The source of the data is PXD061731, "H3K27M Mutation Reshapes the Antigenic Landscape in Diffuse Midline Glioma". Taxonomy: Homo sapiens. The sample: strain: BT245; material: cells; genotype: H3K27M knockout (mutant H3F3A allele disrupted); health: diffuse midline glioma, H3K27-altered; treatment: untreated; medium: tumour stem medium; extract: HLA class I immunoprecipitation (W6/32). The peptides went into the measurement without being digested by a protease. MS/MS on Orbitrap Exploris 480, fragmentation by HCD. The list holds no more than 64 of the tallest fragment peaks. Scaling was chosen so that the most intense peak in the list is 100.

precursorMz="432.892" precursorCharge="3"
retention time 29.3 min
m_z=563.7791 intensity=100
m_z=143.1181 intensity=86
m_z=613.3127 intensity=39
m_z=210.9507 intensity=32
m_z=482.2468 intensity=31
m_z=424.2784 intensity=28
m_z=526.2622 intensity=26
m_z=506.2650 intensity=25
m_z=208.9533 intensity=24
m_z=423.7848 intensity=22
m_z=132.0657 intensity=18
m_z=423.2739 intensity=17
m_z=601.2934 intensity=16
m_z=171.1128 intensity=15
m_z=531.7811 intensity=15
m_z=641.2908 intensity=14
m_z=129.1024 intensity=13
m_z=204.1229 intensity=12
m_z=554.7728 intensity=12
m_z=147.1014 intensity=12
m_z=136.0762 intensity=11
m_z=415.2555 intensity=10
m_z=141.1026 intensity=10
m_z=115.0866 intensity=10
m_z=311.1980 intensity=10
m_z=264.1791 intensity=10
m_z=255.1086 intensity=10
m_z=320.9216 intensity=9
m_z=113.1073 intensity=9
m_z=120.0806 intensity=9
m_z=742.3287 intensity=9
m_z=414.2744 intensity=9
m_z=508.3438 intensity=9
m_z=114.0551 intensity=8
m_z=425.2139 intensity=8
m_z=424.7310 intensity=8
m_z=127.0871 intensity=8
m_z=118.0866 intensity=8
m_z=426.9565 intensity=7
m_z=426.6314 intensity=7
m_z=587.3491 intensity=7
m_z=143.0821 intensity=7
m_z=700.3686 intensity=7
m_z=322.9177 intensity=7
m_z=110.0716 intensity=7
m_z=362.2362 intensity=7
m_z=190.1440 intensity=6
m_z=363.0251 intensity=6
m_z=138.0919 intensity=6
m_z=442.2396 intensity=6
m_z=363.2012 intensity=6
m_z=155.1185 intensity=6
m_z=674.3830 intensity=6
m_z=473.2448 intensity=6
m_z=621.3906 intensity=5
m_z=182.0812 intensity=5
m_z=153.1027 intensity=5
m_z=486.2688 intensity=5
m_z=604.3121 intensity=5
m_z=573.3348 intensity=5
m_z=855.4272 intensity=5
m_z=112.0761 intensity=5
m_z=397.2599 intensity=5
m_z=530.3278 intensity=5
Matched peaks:
563.7791: y9(2+)
143.1181: a2
613.3127: y10(2+)
526.2622: y4
506.2650: y8(2+)
171.1128: b2
641.2908: y5
554.7728: y9-H2O(2+)
136.0762: imm(Y)
425.2139: y3
442.2396: b4
182.0812: y1
153.1027: b2-H2O
486.2688: DRLT internal
604.3121: y10-H2O(2+)
855.4272: y7
Suggested sequence: AVDRLTDTSRY
Assignment confidence: near certain
Next best: none close
Molecular formula: C54H89N17O20 | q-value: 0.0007 | Source protein: Tubulin polymerization-promoting protein family member 3 (TPPP3, Q9BW30) | Organism: Homo sapiens | Residues whose order the peaks leave open: L5-T6, S9-R10